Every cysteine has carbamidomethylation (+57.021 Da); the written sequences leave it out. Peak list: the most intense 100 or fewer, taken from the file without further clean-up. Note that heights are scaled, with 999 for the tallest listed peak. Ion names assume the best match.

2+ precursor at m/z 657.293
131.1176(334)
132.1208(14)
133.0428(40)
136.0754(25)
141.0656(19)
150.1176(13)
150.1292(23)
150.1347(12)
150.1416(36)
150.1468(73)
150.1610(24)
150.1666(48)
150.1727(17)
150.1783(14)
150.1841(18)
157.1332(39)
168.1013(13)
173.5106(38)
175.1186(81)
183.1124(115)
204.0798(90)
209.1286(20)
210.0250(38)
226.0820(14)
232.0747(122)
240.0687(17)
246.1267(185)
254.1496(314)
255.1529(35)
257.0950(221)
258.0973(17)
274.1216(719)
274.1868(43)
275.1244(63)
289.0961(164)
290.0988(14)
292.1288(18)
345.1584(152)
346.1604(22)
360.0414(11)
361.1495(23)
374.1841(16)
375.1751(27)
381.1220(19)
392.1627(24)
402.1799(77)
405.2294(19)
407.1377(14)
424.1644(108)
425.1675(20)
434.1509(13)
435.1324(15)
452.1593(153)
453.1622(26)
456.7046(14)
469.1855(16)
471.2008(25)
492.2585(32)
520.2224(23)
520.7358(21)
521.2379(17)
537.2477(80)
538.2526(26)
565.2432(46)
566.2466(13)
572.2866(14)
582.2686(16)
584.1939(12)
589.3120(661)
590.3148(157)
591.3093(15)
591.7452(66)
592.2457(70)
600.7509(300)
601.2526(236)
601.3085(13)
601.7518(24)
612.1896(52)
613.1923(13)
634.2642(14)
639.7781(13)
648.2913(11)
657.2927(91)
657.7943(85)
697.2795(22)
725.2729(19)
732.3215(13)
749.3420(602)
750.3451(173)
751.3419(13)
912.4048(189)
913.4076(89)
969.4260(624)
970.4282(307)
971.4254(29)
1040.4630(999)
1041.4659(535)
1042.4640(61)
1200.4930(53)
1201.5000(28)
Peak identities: y1 +R = 175.1186, y2 +V = 274.1868, y3 +M = 405.2294, y4 +S = 492.2585, y5 +P = 589.3120, y6 +C = 749.3420, y6^2 = 375.1751, y7 +Y = 912.4048, y7^2 = 456.7046, y8 +G = 969.4260, y9 +A = 1040.4630, y9^2 = 520.7358, y10 +C = 1200.4930, y10^2 = 600.7509, b2 +IC = 274.1216, b3 +A = 345.1584, b4 +G = 402.1799, b5 +Y = 565.2432, b6 +C = 725.2729, y5-NH3 = 572.2866, y6-NH3 = 732.3215, y10-H2O^2 = 591.7452, a2 = 246.1267, a4 = 374.1841, a5 = 537.2477, a6 = 697.2795, p-H2O^2 = 648.2913, p^2 = 657.2927, internal CA-CO = 204.0798, internal CA = 232.0747, internal CAG = 289.0961, internal AGY = 292.1288, internal GYC = 381.1220, internal CAGY = 452.1593, imm. C(cam) = 133.0428, imm. Y = 136.0754, b2 isotope = 275.1244, internal CAG isotope = 290.0988, b3 isotope = 346.1604, internal CAGY isotope = 453.1622, y9^2 isotope = 521.2379, a5 isotope = 538.2526, b5 isotope = 566.2466, y5 isotope = 590.3148, y10-H2O^2 isotope = 592.2457, y10^2 isotope = 601.2526, y10^2 2nd isotope = 601.7518, p^2 isotope = 657.7943, y6 isotope = 750.3451, y6 2nd isotope = 751.3419, y7 isotope = 913.4076, y8 isotope = 970.4282, y8 2nd isotope = 971.4254, y9 isotope = 1041.4659, y9 2nd isotope = 1042.4640, y10 isotope = 1201.5000
Ranked matches:
1) ICAGYCPSMVR 99%
Elemental formula: C54H88N16O16S3 | Matched intensity: 80% | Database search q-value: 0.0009 | Species: Equus caballus | Cleavage: one end was not made by the enzyme | Residues whose order the peaks leave open: none

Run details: The sample material stems from Equus caballus. Conditions of this sample: material: pregnant mare serum gonadotropin product; product: company C. Proteins were subjected to digestion with trypsin. MS used: Q Exactive.